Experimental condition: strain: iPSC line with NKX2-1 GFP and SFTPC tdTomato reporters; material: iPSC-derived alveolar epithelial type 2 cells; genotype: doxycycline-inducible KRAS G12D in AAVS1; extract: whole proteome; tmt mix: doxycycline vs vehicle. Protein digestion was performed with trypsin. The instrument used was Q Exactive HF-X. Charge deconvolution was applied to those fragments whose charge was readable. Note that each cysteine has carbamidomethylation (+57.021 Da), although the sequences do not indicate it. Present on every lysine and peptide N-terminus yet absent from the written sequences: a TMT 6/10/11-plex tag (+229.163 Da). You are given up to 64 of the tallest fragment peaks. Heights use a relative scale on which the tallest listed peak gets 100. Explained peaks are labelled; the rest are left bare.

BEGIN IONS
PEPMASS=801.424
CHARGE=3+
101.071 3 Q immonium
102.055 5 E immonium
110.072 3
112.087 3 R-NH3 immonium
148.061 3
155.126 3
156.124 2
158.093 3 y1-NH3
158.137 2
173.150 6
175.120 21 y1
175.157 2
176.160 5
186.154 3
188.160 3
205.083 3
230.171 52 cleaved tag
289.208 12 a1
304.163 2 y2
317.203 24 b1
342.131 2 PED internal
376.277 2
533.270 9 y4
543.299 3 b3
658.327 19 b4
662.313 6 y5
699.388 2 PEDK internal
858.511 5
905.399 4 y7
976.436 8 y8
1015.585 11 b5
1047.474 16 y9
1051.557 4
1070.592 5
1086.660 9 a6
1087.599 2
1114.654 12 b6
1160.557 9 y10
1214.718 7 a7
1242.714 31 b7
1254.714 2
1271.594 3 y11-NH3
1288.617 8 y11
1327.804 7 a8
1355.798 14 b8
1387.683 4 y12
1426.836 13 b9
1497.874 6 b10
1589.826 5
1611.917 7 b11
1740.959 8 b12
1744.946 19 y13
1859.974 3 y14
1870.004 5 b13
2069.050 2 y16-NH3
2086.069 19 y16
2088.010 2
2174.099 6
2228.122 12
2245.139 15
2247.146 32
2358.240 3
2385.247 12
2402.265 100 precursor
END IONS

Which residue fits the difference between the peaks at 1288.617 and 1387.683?
The gap equals 99.066 and corresponds to valine (V), which has a residue mass of 99.068.

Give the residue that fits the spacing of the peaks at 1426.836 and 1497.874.
The peaks are 71.038 apart, matching alanine (A) with residue mass 71.037.

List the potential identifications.
SPEDKVQIAANEETQER
Confidence: 0.99

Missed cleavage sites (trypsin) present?
Missed cleavage count: 1; located after K5.

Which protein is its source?
Nuclear autoantigenic sperm protein (NASP, P49321), residues 451 to 467.

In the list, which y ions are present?
y1, y2, y4, y5, y7, y8, y9, y10, y11, y12, y13, y14 and y16.